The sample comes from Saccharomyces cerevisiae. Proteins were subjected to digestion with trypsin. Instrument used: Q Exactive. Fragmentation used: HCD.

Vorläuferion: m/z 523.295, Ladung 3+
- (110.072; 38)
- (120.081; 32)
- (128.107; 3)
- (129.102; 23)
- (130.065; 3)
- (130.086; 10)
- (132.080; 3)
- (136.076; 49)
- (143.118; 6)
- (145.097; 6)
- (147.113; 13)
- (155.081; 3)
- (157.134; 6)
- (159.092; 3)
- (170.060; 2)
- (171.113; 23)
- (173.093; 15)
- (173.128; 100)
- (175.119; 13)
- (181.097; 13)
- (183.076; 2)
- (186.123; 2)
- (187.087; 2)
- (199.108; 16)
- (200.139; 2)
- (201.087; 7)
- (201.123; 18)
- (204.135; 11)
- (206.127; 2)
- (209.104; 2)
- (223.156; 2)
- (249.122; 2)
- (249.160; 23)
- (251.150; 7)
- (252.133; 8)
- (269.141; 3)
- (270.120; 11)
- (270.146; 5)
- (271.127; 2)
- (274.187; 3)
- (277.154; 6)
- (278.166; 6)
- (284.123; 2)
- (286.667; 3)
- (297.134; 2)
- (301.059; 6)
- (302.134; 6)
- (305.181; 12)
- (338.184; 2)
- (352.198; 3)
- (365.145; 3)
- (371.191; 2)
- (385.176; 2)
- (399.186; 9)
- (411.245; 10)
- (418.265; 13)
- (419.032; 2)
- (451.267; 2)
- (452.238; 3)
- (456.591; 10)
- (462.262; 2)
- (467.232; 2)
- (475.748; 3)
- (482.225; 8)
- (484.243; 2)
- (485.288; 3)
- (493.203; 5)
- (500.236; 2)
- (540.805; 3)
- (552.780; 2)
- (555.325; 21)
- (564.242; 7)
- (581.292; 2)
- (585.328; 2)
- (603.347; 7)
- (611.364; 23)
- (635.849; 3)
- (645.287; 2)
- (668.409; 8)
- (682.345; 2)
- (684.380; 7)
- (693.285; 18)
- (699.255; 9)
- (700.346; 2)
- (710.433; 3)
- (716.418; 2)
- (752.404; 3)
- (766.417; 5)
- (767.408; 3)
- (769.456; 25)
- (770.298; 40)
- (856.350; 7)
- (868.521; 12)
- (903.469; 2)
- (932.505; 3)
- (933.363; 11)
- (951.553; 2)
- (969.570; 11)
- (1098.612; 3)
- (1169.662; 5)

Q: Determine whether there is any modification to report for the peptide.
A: No reportable modification.

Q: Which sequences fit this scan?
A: SLPTAETVTIHISAK
Estimated confidence: 99%

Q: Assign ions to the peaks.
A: 147.11 y1; 305.18 y3; 418.27 y4; 555.33 y5; 278.17 y5++; 668.41 y6; 769.46 y7; 868.52 y8; 969.57 y9; 485.29 y9++; 1098.61 y10; 1169.66 y11; 585.33 y11++; 635.85 y12++; 684.38 y13++; 456.59 y13+++; 201.12 b2; 700.35 b7; 129.10 y1-H2O; 130.09 y1-NH3; 200.14 y2-H2O; 951.55 y9-H2O; 540.81 y10-H2O++; 581.29 b6-H2O; 682.35 b7-H2O; 173.13 a2; 252.13 PTA-H2O internal; 270.15 PTA internal; 284.12 TAE-H2O internal; 302.13 TAE internal; 338.18 HIS internal; 352.20 TIH internal; 399.19 PTAE internal; 451.27 VTIH internal; 500.24 PTAET internal; 110.07 imm H